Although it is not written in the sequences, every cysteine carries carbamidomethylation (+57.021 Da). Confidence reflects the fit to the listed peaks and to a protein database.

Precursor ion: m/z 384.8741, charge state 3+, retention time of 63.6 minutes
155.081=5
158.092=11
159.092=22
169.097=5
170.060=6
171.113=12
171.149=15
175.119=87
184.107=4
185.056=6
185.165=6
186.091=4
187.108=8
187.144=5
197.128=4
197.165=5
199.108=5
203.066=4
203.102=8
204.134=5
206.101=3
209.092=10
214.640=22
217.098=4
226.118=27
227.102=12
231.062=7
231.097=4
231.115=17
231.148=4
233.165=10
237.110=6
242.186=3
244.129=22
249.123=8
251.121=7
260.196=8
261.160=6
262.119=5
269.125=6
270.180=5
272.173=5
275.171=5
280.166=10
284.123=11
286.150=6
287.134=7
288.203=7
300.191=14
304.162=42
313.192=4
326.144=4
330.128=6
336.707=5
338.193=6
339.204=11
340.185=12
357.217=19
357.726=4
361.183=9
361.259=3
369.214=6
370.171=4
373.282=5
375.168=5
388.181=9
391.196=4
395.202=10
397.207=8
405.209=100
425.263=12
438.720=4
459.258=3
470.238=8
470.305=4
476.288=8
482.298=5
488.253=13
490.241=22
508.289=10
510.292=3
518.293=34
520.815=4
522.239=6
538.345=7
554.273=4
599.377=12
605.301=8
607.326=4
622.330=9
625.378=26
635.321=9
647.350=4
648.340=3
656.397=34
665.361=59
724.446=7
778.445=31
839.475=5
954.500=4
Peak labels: 175.119 y1 +R | 304.162 y2 +E | 405.209 y3 +T | 518.293 y4 +I | 665.361 y5 +F | 778.445 y6 +I | 375.168 b3 +MDK | 488.253 b4 +I | 635.321 b5 +F | 158.092 y1-NH3 | 286.150 y2-H2O | 287.134 y2-NH3 | 388.181 y3-NH3 | 647.350 y5-H2O | 648.340 y5-NH3 | 470.238 b4-H2O | 607.326 a5
Interpretation: MDKIFITER
Confidence in the match: confident
Precursor mass error: -0.4 ppm; Explained intensity: 38%; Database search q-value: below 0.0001; Order taken from the database: M1-K3
Probable co-eluting peptide: VVDDVSLHIR (3+), giving 288.203 y2 | 425.263 y3 | 538.345 y4 | 625.378 y5 | 724.446 y6 | 839.475 y7 | 954.500 y8

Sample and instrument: Organisms in this study: Alteromonas macleodii and Ruegeria pomeroyi DSS-3. Sample details: strain: DSS-3; material: cells; medium: glucose + acetate. Cleavage enzyme: trypsin. Data acquired on Orbitrap Fusion.